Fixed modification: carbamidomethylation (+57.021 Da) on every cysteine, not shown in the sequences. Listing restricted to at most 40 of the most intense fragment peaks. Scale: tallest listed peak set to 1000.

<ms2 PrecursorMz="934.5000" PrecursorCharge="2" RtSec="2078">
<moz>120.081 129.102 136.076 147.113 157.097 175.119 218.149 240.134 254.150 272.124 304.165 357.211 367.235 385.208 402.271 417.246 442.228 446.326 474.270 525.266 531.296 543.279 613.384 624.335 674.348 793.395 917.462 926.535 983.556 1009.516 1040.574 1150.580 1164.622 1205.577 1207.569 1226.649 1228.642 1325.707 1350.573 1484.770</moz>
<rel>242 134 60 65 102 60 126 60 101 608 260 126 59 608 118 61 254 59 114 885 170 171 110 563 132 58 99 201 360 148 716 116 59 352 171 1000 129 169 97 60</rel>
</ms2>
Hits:
#1 [Carbamyl]-DLLGTVWGGPANLEAIAK (confidence 99%)
Modified residues: carbamylation on the N-terminus
Elemental formula: C84H134N22O26
Backbone bonds with an ion: 11 of 17
Source protein: Ethylmalonyl-CoA decarboxylase (ECHDC1, Q9NTX5)
Protein's organism: Homo sapiens
Neutral mass: 1866.985 Da
Stretches of unproven order: D1-L2, P10-E14, A15-I16
Ions assigned:
129.102	y1-18
147.113	y1
218.149	y2
272.124	b2
357.211	a3
385.208	b3
402.271	y4
442.228	b4
525.266	b5-18
543.279	b5
624.335	b6-18
926.535	y9
983.556	y10
1040.574	y11
1207.569	b12-17
1226.649	y12
1325.707	y13

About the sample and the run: Taxonomy: Homo sapiens. Sample details: run type: fraction series; strain: HEK293; material: cells; fraction: 03. Enzyme: trypsin. The fragments were produced by HCD.